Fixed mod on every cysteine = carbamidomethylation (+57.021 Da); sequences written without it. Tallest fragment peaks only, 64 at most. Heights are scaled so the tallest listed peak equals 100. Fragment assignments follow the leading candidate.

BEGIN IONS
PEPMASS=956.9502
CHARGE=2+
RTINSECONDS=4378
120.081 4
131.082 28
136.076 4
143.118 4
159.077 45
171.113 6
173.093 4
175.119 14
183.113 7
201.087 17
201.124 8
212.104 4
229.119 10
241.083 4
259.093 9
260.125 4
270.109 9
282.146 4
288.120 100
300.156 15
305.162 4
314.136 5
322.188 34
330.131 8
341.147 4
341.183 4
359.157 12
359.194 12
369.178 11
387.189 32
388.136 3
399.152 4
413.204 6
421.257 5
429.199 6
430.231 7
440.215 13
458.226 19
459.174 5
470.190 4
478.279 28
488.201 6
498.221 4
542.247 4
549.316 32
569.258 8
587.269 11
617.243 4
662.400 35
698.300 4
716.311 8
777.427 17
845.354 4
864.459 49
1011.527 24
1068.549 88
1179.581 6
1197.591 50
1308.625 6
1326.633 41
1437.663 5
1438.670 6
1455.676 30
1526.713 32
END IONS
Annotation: 175.119 is y1; 322.188 is y2; 421.257 is y3; 478.279 is y4; 549.316 is y5; 662.400 is y6; 777.427 is y7; 864.459 is y8; 1011.527 is y9; 1068.549 is y10; 1197.591 is y11; 1326.633 is y12; 1455.676 is y13; 1526.713 is y14; 159.077 is b2; 288.120 is b3; 387.189 is b4; 458.226 is b5; 587.269 is b6; 716.311 is b7; 845.354 is b8; 305.162 is y2-NH3; 1179.581 is y11-H2O; 1308.625 is y12-H2O; 1437.663 is y13-H2O; 270.109 is b3-H2O; 369.178 is b4-H2O; 440.215 is b5-H2O; 569.258 is b6-H2O; 698.300 is b7-H2O; 131.082 is a2; 260.125 is a3; 359.194 is a4; 430.231 is a5; 143.118 is int VA-CO; 171.113 is int VA; 173.093 is int AE-CO; 201.087 is int AE; 201.124 is int EV-CO; 229.119 is int EV; 241.083 is int EE-H2O; 259.093 is int EE; 282.146 is int AEV-H2O; 300.156 is int AEV; 330.131 is int AEE; 388.136 is int EEE; 429.199 is int EVAE; 459.174 is int AEEE; 120.081 is imm(F); 1438.670 is y13-H2O iso1
Peptide: SAEVAEEEGFSDIAGVFR (99%)
PTMs: none | Chemical formula: C83H125N21O31 | Monoisotopic mass: 1911.8850 Da | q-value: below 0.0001 | Measured neutral mass: 1911.886 Da

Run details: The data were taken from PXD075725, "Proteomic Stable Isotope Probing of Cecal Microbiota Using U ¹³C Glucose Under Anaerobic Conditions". Digestion was done with trypsin. Acquisition details: instrument Orbitrap Fusion Lumos, fragmentation HCD.